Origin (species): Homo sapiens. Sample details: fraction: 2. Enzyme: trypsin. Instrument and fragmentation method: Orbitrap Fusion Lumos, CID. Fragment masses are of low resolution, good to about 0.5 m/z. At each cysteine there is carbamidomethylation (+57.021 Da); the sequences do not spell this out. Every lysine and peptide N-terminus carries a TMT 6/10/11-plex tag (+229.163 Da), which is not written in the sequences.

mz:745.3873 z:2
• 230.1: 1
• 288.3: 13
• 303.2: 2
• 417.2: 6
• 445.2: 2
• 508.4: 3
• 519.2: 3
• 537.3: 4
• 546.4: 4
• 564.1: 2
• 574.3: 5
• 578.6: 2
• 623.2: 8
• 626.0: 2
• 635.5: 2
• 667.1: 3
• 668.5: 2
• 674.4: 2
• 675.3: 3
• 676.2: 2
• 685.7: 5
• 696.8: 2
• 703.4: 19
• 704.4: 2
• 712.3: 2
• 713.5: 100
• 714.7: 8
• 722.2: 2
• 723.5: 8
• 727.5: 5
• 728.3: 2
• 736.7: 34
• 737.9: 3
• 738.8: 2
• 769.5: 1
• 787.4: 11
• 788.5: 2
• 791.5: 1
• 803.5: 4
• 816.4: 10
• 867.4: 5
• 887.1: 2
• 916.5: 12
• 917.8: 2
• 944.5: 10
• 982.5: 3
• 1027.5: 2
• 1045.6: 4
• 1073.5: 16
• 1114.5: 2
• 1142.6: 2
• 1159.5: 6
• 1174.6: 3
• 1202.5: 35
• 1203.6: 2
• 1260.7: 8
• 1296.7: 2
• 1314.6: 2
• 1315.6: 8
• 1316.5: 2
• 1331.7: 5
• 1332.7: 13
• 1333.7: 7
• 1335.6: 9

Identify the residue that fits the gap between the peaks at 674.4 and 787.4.
The two peaks differ by 113.0; this matches leucine or isoleucine (L/I), residue mass 113.1.

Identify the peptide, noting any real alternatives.
TNEELQEELR - 99%

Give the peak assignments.
* 288.3 = y2
* 303.2 = a1
* 445.2 = b2
* 574.3 = b3
* 674.4 = y5
* 675.3 = a4
* 703.4 = b4
* 704.4 = b4 iso1
* 736.7 = p-H2O^2+
* 787.4 = y6
* 788.5 = y6 iso1
* 816.4 = b5
* 916.5 = y7
* 944.5 = b6
* 1027.5 = y8-H2O
* 1073.5 = b7
* 1159.5 = y9
* 1174.6 = a8
* 1202.5 = b8
* 1203.6 = b8 iso1
* 1315.6 = b9
* 1316.5 = b9 iso1

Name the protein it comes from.
Protein MCM10 homolog (MCM10, Q7L590), residues 111 to 120.

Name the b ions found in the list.
b2, b3, b4, b5, b6, b7, b8 and b9.